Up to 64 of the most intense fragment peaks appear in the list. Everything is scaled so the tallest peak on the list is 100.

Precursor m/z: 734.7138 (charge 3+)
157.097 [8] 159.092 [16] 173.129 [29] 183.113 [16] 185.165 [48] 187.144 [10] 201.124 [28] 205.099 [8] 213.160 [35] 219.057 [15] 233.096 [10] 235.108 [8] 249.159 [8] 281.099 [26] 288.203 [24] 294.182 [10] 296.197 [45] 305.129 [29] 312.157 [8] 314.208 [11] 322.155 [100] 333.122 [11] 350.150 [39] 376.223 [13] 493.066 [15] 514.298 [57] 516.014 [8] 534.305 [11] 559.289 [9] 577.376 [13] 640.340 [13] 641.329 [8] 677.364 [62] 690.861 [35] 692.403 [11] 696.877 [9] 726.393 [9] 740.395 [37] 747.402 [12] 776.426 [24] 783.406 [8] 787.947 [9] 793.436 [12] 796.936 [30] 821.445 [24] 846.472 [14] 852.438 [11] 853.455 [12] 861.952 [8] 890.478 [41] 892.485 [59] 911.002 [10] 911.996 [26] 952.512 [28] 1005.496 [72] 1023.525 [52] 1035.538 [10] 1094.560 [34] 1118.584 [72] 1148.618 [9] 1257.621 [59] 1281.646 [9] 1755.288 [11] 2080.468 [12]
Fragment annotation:
296.197  b3-H2O
740.395  b14++
690.861  b13++
796.936  b15++
173.129  a2
201.124  b2
952.512  b18-H2O++
281.099  y2
183.113  b2-H2O
846.472  b16++
314.208  b3
534.305  internal PSHVI
559.289  b5
783.406  b8-NH3
Call: VTLMNGALMKPSHVIVETMM (0.90)
Elemental formula: C95H164N24O27S4
Mass error: +5.2 ppm
Explained intensity: 22%
Protein: Sodium- and chloride-dependent taurine transporter (Slc6a6, O35316)
Measured neutral mass: 2201.120 Da
Probable second peptide in the scan: WYLDNVYPELR (2+), giving y2 288.203, b2 350.150, y4 514.298, y5 677.364, y6 776.426, y7 890.478, y8 1005.496, y9 1118.584, y10 1281.646

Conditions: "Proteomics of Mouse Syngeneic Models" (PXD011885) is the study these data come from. The sample derives from Mus musculus. Recorded for this sample: strain: LLCsr; tumor type: lung cancer; extract: membrane-enriched fraction. The protease used was trypsin. These are HCD spectra acquired on Q Exactive.